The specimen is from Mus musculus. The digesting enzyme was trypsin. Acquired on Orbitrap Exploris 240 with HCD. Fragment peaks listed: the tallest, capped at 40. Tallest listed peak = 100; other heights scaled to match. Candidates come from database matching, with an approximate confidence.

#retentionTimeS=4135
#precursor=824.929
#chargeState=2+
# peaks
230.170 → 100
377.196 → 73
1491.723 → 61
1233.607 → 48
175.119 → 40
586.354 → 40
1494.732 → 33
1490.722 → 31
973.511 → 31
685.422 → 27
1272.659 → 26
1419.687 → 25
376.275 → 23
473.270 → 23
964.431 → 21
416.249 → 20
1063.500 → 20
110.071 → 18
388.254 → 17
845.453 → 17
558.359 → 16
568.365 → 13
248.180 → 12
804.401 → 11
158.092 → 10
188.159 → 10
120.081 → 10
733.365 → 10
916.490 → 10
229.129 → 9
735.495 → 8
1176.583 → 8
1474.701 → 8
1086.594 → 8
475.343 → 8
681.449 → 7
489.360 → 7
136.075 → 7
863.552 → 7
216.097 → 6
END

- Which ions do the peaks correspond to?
  158.092 y1-NH3
175.119 y1
229.129 y2-NH3
230.170 intact tag
377.196 y3
388.254 a1
416.249 b1
473.270 b2
558.359 a3
586.354 b3
685.422 b4
733.365 y7
804.401 y8
845.453 b5
916.490 b6
964.431 y9
973.511 b7
1063.500 y10
1086.594 b8
1176.583 y11
1233.607 y12
1272.659 b10

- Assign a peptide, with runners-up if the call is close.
  1. (+229.16)-WGLVC(+57.02)AGLADMAR (confidence 99%)

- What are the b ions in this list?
  b1, b2, b3, b4, b5, b6, b7, b8 and b10.

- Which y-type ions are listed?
  y1, y3, y7, y8, y9, y10, y11 and y12.

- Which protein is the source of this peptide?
  Mitochondrial pyruvate carrier 2 (Mpc2, Q9D023), residues 50 to 62.

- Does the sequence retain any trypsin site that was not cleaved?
  Zero.